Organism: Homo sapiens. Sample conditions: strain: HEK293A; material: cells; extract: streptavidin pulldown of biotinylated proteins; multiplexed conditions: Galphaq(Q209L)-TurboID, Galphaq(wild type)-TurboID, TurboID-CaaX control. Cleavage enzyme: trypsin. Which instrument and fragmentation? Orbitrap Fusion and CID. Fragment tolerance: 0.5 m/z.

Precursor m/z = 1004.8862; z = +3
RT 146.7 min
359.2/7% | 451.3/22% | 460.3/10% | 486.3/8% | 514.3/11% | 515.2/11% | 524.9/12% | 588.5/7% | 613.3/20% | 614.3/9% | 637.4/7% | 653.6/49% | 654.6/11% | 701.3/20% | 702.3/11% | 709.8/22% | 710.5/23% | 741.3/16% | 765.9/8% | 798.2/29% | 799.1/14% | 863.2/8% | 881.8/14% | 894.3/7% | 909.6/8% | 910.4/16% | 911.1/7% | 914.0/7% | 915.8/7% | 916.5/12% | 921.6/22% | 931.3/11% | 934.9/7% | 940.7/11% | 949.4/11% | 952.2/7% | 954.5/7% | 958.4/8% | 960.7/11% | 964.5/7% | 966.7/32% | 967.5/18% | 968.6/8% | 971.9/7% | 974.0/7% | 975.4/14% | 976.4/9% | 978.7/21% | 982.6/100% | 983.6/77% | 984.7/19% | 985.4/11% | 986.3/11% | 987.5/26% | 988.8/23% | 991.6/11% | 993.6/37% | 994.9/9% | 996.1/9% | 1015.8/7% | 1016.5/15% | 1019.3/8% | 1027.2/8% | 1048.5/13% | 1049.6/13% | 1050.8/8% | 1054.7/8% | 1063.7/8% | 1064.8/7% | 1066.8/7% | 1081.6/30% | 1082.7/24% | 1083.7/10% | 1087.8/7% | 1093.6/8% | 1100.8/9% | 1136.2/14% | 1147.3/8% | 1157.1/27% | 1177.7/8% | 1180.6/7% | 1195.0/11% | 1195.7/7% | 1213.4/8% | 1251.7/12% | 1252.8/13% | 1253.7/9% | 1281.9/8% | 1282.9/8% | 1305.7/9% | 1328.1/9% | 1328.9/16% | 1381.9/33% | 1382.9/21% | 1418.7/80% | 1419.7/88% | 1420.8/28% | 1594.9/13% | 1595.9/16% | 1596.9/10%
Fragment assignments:
- 359.2: y3
- 460.3: y4
- 653.6: b8^2+
- 701.3: y6
- 702.3: y6 iso1
- 798.2: y15^2+
- 881.8: b12^2+
- 949.4: b5
- 964.5: y9-H2O
- 966.7: b14^2+
- 982.6: y9
- 983.6: y9 iso1
- 1048.5: b6
- 1063.7: y10-H2O
- 1081.6: y10
- 1082.7: y10 iso1
- 1157.1: b18^2+
- 1177.7: y11-NH3
- 1213.4: b19^2+
- 1251.7: y12
- 1305.7: b8
- 1328.1: b21^2+
- 1418.7: b9
- 1419.7: b23^2+
- 1594.9: y15
- 1595.9: y15 iso1
Plausible peptides: {"(tmtpro)-LQC(cam)ENVQEIPVFGIVPAIIQTPSR": "very strong"}
Modified residues: a TMTpro tag on the N-terminus and carbamidomethylation on C3
Calculated monoisotopic mass: 3011.6439 Da
Error: -2.4 ppm
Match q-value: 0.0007
From protein: Disintegrin and metalloproteinase domain-containing protein 9 (ADAM9, Q13443)
Species: Homo sapiens
Neutral mass: 3011.637 Da
Order not shown by the fragments: L1-N5, Q7-E8, P10-F12, G13-I14, P16-I18, P22-S23